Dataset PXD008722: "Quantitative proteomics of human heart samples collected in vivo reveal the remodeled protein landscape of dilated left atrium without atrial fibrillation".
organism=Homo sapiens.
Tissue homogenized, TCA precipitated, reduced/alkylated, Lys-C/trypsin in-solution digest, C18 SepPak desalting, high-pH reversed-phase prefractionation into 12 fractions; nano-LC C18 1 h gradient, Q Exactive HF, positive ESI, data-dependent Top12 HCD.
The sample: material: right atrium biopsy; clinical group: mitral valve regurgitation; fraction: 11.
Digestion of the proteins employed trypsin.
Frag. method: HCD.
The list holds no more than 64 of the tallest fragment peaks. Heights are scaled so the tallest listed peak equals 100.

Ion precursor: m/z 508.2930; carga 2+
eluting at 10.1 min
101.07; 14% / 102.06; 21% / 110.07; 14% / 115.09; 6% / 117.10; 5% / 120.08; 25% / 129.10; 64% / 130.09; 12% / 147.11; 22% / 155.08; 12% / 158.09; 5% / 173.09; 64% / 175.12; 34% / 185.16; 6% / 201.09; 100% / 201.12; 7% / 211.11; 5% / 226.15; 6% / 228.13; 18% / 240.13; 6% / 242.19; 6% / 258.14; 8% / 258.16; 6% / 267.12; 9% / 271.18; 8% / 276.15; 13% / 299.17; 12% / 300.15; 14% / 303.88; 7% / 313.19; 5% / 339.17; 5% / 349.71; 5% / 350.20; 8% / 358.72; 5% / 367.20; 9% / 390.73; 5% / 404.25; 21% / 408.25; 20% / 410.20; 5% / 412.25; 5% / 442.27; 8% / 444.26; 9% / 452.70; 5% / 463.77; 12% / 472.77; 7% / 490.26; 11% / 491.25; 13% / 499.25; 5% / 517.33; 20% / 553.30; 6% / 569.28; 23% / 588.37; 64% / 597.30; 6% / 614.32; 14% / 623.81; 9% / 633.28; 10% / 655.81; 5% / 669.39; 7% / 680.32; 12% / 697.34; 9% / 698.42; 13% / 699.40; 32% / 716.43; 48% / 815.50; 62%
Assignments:
m/z 147.11: y1 +K
m/z 276.15: y2 +E
m/z 404.25: y3 +K
m/z 517.33: y4 +L
m/z 588.37: y5 +A
m/z 716.43: y6 +Q
m/z 358.72: y6^2
m/z 815.50: y7 +V
m/z 408.25: y7^2
m/z 472.77: y8^2 +E
m/z 201.09: b2 +AE
m/z 300.15: b3 +V
m/z 499.25: b5 +QA
m/z 129.10: y1-H2O
m/z 130.09: y1-NH3
m/z 258.14: y2-H2O
m/z 698.42: y6-H2O
m/z 699.40: y6-NH3
m/z 349.71: y6-H2O^2
m/z 350.20: y6-NH3^2
m/z 463.77: y8-H2O^2
m/z 410.20: b4-H2O
m/z 173.09: a2
m/z 228.13: int VQ
m/z 242.19: int LK
m/z 299.17: int VQA
m/z 313.19: int QAL
m/z 412.25: int VQAL
m/z 442.27: int ALKE
m/z 101.07: immonium Q
m/z 102.06: immonium E
Rank 1: AEVQALKEK
P(correct): 0.99
Chemical formula: C44H78N12O15; Theoretical neutral mass: 1014.5710 Da; Error: +0.5 ppm; Matched intensity: 69%; Backbone bonds with an ion: 8 of 8; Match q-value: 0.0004; Taxon: Homo sapiens; Observed mass: 1014.571 Da; Residues whose order the peaks leave open: none